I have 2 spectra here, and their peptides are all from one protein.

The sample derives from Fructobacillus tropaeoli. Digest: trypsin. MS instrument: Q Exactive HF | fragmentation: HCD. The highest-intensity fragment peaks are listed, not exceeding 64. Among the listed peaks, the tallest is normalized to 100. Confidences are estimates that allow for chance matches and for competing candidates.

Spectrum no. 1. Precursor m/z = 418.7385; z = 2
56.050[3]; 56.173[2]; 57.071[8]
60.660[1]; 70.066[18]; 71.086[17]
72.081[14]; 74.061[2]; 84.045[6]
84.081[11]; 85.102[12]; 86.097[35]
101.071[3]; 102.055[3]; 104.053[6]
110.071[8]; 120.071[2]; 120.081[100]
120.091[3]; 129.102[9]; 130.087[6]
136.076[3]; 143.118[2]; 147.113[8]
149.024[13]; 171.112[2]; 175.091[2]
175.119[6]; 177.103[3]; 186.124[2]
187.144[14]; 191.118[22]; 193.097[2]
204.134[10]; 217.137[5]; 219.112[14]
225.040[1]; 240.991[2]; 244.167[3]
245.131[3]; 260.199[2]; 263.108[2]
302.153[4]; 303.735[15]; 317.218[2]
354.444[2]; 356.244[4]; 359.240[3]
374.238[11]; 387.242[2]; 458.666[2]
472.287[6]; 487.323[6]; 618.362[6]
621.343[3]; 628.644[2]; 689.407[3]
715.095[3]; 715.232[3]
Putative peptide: FAMIGLGK, probability 99%
Fragment ions: 84.081: imm(K-NH3), 86.097: imm(L/I), 104.053: imm(M), 120.081: imm(F), 129.102: y1-H2O, 130.087: y1-NH3, 143.118: IG-CO internal, 147.113: y1, 171.112: IG internal, 186.124: y2-H2O, 191.118: a2, 204.134: y2, 217.137: MI-CO internal, 219.112: b2, 244.167: y5++, 245.131: MI internal, 302.153: MIG internal, 317.218: y3, 374.238: y4, 487.323: y5, 618.362: y6, 689.407: y7

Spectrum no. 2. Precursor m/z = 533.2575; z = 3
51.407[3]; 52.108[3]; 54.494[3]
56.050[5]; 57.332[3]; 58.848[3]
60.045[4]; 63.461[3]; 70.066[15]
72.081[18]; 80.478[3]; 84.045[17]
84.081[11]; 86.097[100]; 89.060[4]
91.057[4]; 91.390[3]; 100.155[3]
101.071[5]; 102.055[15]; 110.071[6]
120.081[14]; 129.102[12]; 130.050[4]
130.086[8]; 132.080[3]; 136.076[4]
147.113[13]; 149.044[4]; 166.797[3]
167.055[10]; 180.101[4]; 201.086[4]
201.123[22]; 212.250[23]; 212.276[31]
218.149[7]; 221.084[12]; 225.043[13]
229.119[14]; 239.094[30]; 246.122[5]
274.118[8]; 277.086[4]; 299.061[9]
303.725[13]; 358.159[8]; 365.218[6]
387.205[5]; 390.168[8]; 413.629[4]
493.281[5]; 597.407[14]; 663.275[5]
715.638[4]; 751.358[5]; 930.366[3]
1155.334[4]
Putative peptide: SWLM(ox)ELAEEQFAK, probability 99%
Fragment ions: 60.045: a1, 84.045: imm(E-H2O), 84.081: imm(K-NH3), 86.097: imm(L/I), 101.071: imm(Q), 102.055: imm(E), 120.081: imm(F), 129.102: y1-H2O, 130.086: y1-NH3, 147.113: y1, 201.123: y2-NH3, 218.149: y2, 246.122: a2, 274.118: b2, 365.218: y3, 387.205: b3, 390.168: LM(ox)E internal, 493.281: y4, 663.275: b5, 751.358: y6

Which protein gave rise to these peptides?
6-phosphogluconate dehydrogenase (FTRO_0030920, A0A3F3H2I4).

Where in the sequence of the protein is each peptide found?
FAMIGLGK (3-10), SWLMELAEEQFAK (219-231).

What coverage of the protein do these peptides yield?
Out of 302 residues, 21; that is 7%.